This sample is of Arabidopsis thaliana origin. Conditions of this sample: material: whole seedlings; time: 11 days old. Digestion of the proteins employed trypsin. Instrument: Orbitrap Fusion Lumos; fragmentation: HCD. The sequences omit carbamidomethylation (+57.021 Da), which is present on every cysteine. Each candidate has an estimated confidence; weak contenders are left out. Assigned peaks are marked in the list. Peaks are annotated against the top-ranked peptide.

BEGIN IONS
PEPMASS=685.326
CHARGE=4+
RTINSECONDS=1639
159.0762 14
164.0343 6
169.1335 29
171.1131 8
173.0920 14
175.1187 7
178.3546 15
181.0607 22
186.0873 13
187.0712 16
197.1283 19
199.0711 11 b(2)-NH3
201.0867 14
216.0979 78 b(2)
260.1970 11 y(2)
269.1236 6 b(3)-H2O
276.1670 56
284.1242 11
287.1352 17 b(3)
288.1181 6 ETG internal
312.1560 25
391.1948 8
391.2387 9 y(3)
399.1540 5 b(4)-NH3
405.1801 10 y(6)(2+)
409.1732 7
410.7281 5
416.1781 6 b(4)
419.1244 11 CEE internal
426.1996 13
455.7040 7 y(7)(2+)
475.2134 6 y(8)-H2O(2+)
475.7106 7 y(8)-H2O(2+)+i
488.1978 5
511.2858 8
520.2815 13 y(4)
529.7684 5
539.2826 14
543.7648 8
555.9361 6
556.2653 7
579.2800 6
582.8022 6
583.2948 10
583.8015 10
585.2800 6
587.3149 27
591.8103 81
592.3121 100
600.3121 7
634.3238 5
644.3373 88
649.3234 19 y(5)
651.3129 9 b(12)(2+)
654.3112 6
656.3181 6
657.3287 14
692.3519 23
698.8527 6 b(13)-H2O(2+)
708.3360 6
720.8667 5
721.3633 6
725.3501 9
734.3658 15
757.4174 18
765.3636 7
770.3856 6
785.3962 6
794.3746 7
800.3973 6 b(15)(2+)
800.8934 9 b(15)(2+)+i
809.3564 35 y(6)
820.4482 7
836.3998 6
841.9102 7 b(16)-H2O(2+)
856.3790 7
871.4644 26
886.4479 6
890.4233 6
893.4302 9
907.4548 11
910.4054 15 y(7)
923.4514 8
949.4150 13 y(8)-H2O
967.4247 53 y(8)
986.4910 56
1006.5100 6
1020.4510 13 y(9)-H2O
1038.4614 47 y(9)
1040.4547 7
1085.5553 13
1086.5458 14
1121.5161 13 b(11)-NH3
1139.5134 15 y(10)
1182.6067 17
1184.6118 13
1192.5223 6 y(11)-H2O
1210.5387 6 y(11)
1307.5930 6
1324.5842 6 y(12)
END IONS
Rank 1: SQAETGEIKGHYLNATAGTCEEMIK (confidence 50%); or SQAETGEIKGHYLNATAGTCEEMLK (confidence 50%)
The sequence fits with Ile and with Leu.
Measured neutral mass: 2737.275 Da